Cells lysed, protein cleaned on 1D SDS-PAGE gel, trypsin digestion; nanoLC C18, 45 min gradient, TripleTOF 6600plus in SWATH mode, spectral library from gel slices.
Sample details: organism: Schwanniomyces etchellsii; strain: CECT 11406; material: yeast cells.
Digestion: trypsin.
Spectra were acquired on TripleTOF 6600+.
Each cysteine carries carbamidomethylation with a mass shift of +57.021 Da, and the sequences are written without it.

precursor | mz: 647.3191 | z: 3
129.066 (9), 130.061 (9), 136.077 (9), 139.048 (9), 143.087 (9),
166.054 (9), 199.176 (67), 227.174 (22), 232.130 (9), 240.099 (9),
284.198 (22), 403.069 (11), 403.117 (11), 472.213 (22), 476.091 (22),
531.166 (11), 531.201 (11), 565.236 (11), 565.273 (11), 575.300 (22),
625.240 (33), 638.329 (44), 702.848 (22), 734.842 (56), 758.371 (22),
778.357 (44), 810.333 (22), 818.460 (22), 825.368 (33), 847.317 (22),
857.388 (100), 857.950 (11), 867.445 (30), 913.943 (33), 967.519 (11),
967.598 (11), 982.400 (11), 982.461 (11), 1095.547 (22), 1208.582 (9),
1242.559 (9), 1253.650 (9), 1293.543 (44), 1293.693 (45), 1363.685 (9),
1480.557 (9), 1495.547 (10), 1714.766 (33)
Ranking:
- ILGTSPEM[Oxidation]IDSAENRYK (confident, 99%)
Modified residues: oxidation on M8; Molecular formula: C82H134N22O30S; Monoisotopic mass: 1938.9357 Da; Backbone bonds with an ion: 9 of 16; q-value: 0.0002
Peak labels: 136.08: imm. Y | 227.17: b2 | 284.20: b3 | 702.85: y12-CH4SO^2 | 734.84: y12^2 | 778.36: y13^2 | 857.39: y15^2 | 867.45: y7 | 913.94: y16^2 | 982.46: y8 | 1095.55: y9 | 1242.56: y10